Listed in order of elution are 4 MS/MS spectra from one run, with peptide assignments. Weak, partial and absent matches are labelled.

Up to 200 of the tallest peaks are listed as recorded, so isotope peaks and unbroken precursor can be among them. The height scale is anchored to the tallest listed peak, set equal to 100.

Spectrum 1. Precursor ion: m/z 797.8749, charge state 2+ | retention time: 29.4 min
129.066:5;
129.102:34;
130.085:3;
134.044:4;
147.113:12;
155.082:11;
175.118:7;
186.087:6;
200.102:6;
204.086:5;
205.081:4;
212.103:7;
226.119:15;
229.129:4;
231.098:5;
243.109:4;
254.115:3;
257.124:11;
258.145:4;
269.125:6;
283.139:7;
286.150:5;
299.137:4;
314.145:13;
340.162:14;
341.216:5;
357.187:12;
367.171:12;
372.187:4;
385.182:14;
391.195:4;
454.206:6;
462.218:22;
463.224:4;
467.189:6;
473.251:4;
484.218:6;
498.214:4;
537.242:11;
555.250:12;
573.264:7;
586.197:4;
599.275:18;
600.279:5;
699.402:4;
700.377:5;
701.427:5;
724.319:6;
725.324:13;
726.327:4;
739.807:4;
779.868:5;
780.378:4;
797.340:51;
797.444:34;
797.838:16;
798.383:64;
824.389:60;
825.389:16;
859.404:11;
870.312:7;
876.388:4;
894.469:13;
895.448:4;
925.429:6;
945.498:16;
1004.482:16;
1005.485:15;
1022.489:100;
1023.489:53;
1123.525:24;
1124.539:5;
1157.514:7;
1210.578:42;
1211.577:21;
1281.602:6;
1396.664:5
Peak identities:
- y1 +K, 147.113
- y4 +GEE, 462.218
- y5 +H, 599.275
- y7 +PQ, 824.389
- y8 +T, 925.429
- y9 +P, 1022.489
- y10 +T, 1123.525
- y11 +S, 1210.578
- y12 +A, 1281.602
- b2 +GA, 129.066
- b3 +A, 200.102
- b4 +G, 257.124
- b5 +G, 314.145
- b6 +A, 385.182
- b8 +ST, 573.264
- y1-18, 129.102
- y1-17, 130.085
- y2-18, 258.145
- y9-18, 1004.482
- y15-17^2+, 725.324
- b6-18, 367.171
- b7-18, 454.206
- b8-18, 555.250
- a4, 229.129
- a5, 286.150
- a6, 357.187
- internal AGG, 186.087
- internal PQ, 226.119
- y4 13C, 463.224
- y5 13C, 600.279
- y7 13C, 825.389
- y9-18 13C, 1005.485
- y9 13C, 1023.489
- y11 13C, 1211.577
Assignment: GAAGGASTPTPQHGEEK
How sure: very strong, 99%
Mods: none; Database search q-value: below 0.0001

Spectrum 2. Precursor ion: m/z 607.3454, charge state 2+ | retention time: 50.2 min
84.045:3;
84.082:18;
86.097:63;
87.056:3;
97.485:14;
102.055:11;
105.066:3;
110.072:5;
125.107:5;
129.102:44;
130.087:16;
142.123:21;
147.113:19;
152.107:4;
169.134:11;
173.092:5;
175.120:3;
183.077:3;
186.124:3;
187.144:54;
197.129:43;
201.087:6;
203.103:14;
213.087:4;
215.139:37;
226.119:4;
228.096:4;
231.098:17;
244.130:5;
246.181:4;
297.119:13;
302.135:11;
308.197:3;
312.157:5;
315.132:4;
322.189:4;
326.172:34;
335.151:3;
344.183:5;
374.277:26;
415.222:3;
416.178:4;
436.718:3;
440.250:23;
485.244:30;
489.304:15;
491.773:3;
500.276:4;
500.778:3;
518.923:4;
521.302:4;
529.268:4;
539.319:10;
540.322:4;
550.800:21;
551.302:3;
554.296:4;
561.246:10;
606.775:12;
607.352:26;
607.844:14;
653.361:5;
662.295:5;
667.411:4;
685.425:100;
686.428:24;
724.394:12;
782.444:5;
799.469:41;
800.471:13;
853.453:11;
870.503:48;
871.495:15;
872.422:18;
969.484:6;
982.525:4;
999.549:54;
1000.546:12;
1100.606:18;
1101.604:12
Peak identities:
- y1 +K, 147.113
- y2 +V, 246.181
- y3 +K, 374.277
- y4 +D, 489.304
- y6 +PV, 685.425
- y7 +N, 799.469
- y8 +A, 870.503
- y9 +E, 999.549
- y9^2+, 500.276
- y10 +T, 1100.606
- y10^2+, 550.800
- b2 +LT, 215.139
- b3 +E, 344.183
- b4 +A, 415.222
- b5 +N, 529.268
- y1-18, 129.102
- y1-17, 130.087
- y6-18, 667.411
- y7-17, 782.444
- y9-17, 982.525
- b2-18, 197.129
- b3-18, 326.172
- a2, 187.144
- internal EA-28, 173.092
- internal EA-18, 183.077
- internal EA, 201.087
- internal TE-28, 203.103
- internal TE-18, 213.087
- internal TE, 231.098
- internal DK, 244.130
- internal EAN-18, 297.119
- internal TEA, 302.135
- internal PVD, 312.157
- internal EAN, 315.132
- internal TEAN, 416.178
- internal PVDK, 440.250
- internal PVDKV, 539.319
- Imm-E-18, 84.045
- Imm-K-17, 84.082
- Imm-L/I, 86.097
- Imm-N, 87.056
- Imm-E, 102.055
- y9^2+ 13C, 500.778
- internal PVDKV 13C, 540.322
- y10^2+ 13C, 551.302
- y6 13C, 686.428
- y7 13C, 800.471
- y9 13C, 1000.546
- y10 13C, 1101.604
Assignment: LTEANPVDKVK
How sure: very strong, 99%
Mods: none; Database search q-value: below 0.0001

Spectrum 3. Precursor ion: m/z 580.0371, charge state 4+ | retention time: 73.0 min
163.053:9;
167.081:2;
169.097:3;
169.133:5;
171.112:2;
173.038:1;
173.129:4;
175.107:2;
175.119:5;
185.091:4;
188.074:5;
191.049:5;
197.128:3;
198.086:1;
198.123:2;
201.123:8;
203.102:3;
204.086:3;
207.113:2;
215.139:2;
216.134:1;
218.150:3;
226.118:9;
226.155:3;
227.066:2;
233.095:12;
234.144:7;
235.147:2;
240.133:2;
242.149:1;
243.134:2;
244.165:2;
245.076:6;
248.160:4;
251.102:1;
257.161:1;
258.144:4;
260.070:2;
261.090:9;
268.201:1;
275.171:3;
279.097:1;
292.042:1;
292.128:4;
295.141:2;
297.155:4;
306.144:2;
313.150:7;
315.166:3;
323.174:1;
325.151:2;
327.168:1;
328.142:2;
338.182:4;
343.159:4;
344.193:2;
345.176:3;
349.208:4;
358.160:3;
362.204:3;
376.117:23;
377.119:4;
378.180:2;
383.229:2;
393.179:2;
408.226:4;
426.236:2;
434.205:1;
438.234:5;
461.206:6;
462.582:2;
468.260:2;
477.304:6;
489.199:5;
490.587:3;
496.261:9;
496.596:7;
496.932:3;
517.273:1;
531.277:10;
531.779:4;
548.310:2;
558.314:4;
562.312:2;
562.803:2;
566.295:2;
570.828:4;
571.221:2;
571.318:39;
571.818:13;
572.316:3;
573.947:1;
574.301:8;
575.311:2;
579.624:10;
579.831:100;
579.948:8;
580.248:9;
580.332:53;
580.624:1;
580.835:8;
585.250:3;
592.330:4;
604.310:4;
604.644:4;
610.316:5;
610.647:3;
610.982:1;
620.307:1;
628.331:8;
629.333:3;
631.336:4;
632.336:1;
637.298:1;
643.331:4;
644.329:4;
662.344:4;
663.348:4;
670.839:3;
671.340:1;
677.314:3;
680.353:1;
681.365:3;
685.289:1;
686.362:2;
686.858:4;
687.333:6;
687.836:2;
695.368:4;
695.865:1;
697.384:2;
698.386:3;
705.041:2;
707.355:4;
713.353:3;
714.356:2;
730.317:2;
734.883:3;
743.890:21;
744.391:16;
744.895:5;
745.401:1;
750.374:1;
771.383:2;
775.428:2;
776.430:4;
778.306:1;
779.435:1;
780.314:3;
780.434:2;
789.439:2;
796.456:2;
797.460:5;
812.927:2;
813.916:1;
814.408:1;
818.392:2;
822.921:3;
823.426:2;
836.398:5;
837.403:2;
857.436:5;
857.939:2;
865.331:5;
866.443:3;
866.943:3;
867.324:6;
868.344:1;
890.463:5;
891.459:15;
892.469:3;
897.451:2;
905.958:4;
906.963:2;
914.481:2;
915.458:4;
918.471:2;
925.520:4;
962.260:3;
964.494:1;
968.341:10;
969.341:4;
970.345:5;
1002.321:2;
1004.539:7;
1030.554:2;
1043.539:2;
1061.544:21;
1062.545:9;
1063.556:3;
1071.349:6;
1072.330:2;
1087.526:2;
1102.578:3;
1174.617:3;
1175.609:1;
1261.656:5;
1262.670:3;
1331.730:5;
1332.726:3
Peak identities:
- y2 +TK, 248.160
- y3 +T, 349.208
- y3^2+, 175.107
- y4 +K, 477.304
- y5 +D, 592.330
- y6 +D, 707.355
- y7 +E, 836.398
- y8 +K, 964.494
- y9 +P, 1061.544
- y9^2+, 531.277
- y10 +L, 1174.617
- y11 +S, 1261.656
- y11^2+, 631.336
- y12^2+ +Q, 695.368
- y13^2+ +P, 743.890
- y13^3+, 496.261
- y15^2+ +GT, 822.921
- y16^2+ +S, 866.443
- y17^3+ +P, 610.316
- b2 +ME, 261.090
- b3 +D, 376.117
- b4 +L, 489.199
- b7 +PSG, 730.317
- y6-18^2+, 345.176
- y7-18, 818.392
- y9-18, 1043.539
- y12-17^2+, 686.858
- y13-18^2+, 734.883
- y15-18^2+, 813.916
- y16-18^2+, 857.436
- y17-18^2+, 905.958
- a2, 233.095
- a4, 461.206
- internal PQS-18, 295.141
- internal PQS, 313.150
- internal TPQ, 327.168
- internal PSGT, 343.159
- internal EDL, 358.160
- internal PQSL, 426.236
- internal PKEDD, 585.250
- b3 13C, 377.119
- y13^3+ 13C, 496.596
- y13^3+ 13C2, 496.932
- y9^2+ 13C, 531.779
- y17^3+ 13C, 610.647
- y17^3+ 13C2, 610.982
- y12^2+ 13C, 695.865
- y13^2+ 13C, 744.391
- y13^2+ 13C2, 744.895
- y13^2+ 13C3, 745.401
- y15^2+ 13C, 823.426
- y7 13C, 837.403
- y16-18^2+ 13C, 857.939
- y16^2+ 13C, 866.943
- y9 13C, 1062.545
- y9 13C2, 1063.556
- y11 13C, 1262.670
Assignment: MEDLPSGTPQSLPKEDDKTTK
How sure: very strong, 99%
Mods: none; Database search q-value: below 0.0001

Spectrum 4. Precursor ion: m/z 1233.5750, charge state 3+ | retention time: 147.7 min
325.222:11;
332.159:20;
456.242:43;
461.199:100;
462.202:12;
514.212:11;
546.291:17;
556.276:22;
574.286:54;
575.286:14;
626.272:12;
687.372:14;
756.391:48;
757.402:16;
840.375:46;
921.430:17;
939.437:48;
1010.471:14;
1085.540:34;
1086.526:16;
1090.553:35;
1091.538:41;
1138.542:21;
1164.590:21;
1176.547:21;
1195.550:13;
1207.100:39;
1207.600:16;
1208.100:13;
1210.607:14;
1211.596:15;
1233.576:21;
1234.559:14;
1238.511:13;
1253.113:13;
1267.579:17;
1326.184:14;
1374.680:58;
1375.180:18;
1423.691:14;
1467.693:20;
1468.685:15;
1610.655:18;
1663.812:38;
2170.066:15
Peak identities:
- y4, 456.242
- y11, 1164.590
- y23^2+, 1207.100
- y26^2+ +PAS[+79.9663], 1374.680
- b3 +SPF, 332.159
- b4 +E, 461.199
- b5 +I, 574.286
- b6 +I, 687.372
- b5-18, 556.276
- b7-98, 756.391
- b20-98^2+, 1091.538
- a5, 546.291
- prec^3+, 1233.576
- b4 13C, 462.202
- b5 13C, 575.286
- y23^2+ 13C, 1207.600
- y23^2+ 13C2, 1208.100
- y26^2+ 13C, 1375.180
Assignment: SPFEIIS[+79.9663]PPAS[+79.9663]PPEMVGQRVPSAPGQESPIPDPK
How sure: moderate, 80%

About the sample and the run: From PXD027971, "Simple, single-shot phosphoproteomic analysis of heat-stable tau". The study covers Macaca mulatta and Rattus norvegicus. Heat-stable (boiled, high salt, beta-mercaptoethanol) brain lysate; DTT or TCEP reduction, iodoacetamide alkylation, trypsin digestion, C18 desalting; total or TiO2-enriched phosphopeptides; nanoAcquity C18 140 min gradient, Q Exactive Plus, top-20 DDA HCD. Sample conditions: material: dorsolateral prefrontal cortex; time: 25.3 years of age; age group: aged; extract: heat-stable fraction, total lysate (unenriched). Cleaved with trypsin.